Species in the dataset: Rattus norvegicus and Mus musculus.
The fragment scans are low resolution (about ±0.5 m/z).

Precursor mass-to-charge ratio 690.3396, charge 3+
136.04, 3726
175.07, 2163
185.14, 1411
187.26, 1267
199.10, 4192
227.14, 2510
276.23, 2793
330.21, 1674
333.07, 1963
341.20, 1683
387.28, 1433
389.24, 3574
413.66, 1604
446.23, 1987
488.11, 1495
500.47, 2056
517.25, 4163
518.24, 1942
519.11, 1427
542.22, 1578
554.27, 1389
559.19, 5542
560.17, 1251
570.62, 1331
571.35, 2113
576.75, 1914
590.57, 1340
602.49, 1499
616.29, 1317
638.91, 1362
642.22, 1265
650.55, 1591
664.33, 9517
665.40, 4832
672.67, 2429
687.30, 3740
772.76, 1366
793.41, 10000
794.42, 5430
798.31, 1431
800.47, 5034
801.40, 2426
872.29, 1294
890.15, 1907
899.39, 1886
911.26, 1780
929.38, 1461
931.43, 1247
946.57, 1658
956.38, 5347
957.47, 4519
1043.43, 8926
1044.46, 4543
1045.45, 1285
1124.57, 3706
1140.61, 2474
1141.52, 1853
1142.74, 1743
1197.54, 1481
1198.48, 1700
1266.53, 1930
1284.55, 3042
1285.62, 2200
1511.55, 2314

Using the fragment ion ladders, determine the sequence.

The 3+ precursor at m/z 690.3396 corresponds to a neutral mass of 2067.997 Da.

The y-ion series, read from the C-terminus, with a start of 19.018 (water plus a proton):
y1 175.07: +156.05 = R
y2 276.23: +101.16 = T
y3 389.24: +113.01 = L/I
y4 517.25: +128.01 = K/Q
y5 664.33: +147.08 = F
y6 793.41: +129.08 = E
y7 956.38: +162.97 = Y
y8 1043.43: +87.05 = S
y9 1140.61: +97.18 = P
y10 1197.54: +56.93 = G
y11 1284.55: +87.01 = S
MH+ exceeds the last y ion by 784.45, corresponding to a stretch of undetermined residues

The b series goes from the N-terminus, and its starting value is a proton (1.007):
b2 227.14: +226.13 = a gap (could be E + P, or L/I + L/I, in either order)
b 559.19: +332.05 = a stretch of undetermined residues
b 872.29: +313.10 = a stretch of undetermined residues
b 929.38: +57.09 = G

b 559.19 plus y 1284.55 differs from the neutral mass plus two protons by 226.27 = a gap (could be E + P, or L/I + L/I, in either order)

The steps fix [226.13][332.05][226.27]SGPSYEF(K/Q)LTR, where a mass stands for residues that they leave open. I and L are not distinguished.

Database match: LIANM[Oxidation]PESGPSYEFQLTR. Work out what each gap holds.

LI accounts for the 226.13 gap (calc. 226.168).
ANM[Oxidation] accounts for the 332.05 gap (calc. 332.115).
PE accounts for the 226.27 gap (calc. 226.095).
Calculated mass 2067.994 Da; observed 2067.997 Da.

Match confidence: very strong, 99%
Marked peaks: 136.04: imm Y | 175.07: y_1 | 199.10: a_2 | 227.14: b_2 | 276.23: y_2 | 389.24: y_3 | 517.25: y_4 | 518.24: y_4 iso1 | 542.22: b_5-NH3 | 559.19: b_5 | 560.17: b_5 iso1 | 570.62: y_9^2 | 638.91: b_12^2 | 664.33: y_5 | 665.40: y_5 iso1 | 793.41: y_6 | 794.42: y_6 iso1 | 872.29: b_8 | 929.38: b_9 | 956.38: y_7 | 1043.43: y_8 | 1044.46: y_8 iso1 | 1140.61: y_9 | 1141.52: y_9 iso1 | 1197.54: y_10 | 1266.53: y_11-H2O | 1284.55: y_11 | 1285.62: y_11 iso1